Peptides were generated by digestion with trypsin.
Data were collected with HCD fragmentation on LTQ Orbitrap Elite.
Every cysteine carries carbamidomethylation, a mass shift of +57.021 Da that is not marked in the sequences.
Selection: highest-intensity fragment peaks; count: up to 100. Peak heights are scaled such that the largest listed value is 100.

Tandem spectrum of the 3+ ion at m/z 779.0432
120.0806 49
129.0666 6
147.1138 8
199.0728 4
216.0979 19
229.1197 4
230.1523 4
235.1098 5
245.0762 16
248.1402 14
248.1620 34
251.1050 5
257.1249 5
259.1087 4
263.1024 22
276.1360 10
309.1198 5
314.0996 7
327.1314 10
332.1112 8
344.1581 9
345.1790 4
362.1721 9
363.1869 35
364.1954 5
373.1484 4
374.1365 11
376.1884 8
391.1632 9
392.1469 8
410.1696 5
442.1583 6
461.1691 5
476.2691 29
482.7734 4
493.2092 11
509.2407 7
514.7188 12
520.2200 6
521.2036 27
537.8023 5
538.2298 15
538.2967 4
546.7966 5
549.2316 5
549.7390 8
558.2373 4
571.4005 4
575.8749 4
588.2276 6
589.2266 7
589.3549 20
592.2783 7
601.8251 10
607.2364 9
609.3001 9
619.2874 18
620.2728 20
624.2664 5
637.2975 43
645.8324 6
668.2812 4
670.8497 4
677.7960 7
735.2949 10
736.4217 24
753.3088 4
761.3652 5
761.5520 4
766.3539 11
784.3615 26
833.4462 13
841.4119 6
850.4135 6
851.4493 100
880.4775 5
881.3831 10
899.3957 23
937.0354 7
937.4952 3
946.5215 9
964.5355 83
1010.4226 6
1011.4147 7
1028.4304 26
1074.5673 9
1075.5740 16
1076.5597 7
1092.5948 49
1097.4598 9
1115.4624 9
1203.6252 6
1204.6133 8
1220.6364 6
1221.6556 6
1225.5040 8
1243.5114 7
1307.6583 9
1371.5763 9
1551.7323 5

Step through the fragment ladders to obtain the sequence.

Since the precursor at m/z 779.0432 has charge 3+, its neutral mass is 2334.108 Da.

y-ion series, C-terminus onward, starting at 19.018 (water plus a proton):
y1 147.1138: +128.0960 = K
y2 248.1620: +101.0482 = T
y3 363.1869: +115.0249 = D
y4 476.2691: +113.0822 = L/I
y5 589.3549: +113.0858 = L/I
y6 736.4217: +147.0668 = F
y7 851.4493: +115.0276 = D
y8 964.5355: +113.0862 = L/I
y9 1092.5948: +128.0593 = Q
y10 1220.6364: +128.0416 = Q
y11 1307.6583: +87.0219 = S
y13 1551.7323: +244.0740 = a gap that could be D + E, or M(+15.99) + P
MH+ - last y ion: 783.38 = an unresolved gap

Stepping through the b ions from the N-terminus, beginning from a proton (1.007):
b2 276.1360: +275.1287 = a gap that could be F + Q, or K + M(+15.99)
b3 391.1632: +115.0272 = D
b4 538.2298: +147.0666 = F
b5 637.2975: +99.0677 = V
b6 784.3615: +147.0640 = F
b7 899.3957: +115.0342 = D
b8 1028.4304: +129.0347 = E
b9 1115.4624: +87.0320 = S
b10 1243.5114: +128.0490 = Q
b11 1371.5763: +128.0649 = Q

These singly charged ions give only part of the sequence: (275.1287 Da)DFVFDESQQLDFLLDTK. L = Leu or Ile.

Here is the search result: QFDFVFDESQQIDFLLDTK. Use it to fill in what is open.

Gap 275.1287 -> QF (275.127)
The whole peptide comes to 2334.106 Da, against 2334.108 measured.

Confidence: almost certain
Assigned peaks:
147.1138 y1
248.1620 y2
363.1869 y3
476.2691 y4
589.3549 y5
736.4217 y6
851.4493 y7
964.5355 y8
482.7734 y8²⁺
1092.5948 y9
546.7966 y9²⁺
1220.6364 y10
1307.6583 y11
1551.7323 y13
276.1360 b2
391.1632 b3
538.2298 b4
637.2975 b5
784.3615 b6
899.3957 b7
1028.4304 b8
1115.4624 b9
1243.5114 b10
1371.5763 b11
230.1523 y2-H2O
345.1790 y3-H2O
833.4462 y7-H2O
946.5215 y8-H2O
1074.5673 y9-H2O
1075.5740 y9-NH3
537.8023 y9-H2O²⁺
538.2967 y9-NH3²⁺
1203.6252 y10-NH3
601.8251 y10-H2O²⁺
645.8324 y11-NH3²⁺
841.4119 y14-NH3²⁺
259.1087 b2-NH3
373.1484 b3-H2O
374.1365 b3-NH3
520.2200 b4-H2O
521.2036 b4-NH3
619.2874 b5-H2O
620.2728 b5-NH3
766.3539 b6-H2O
881.3831 b7-H2O
1010.4226 b8-H2O
1011.4147 b8-NH3
1097.4598 b9-H2O
1225.5040 b10-H2O
248.1402 a2
609.3001 a5
216.0979 internal SQ
229.1197 internal ID
245.0762 internal DE
257.1249 internal QQ
263.1024 internal FD
314.0996 internal DES-H2O
332.1112 internal DES
344.1581 internal SQQ
362.1721 internal DFV
376.1884 internal IDF
392.1469 internal FDE
410.1696 internal FDF
509.2407 internal FDFV
120.0806 immonium F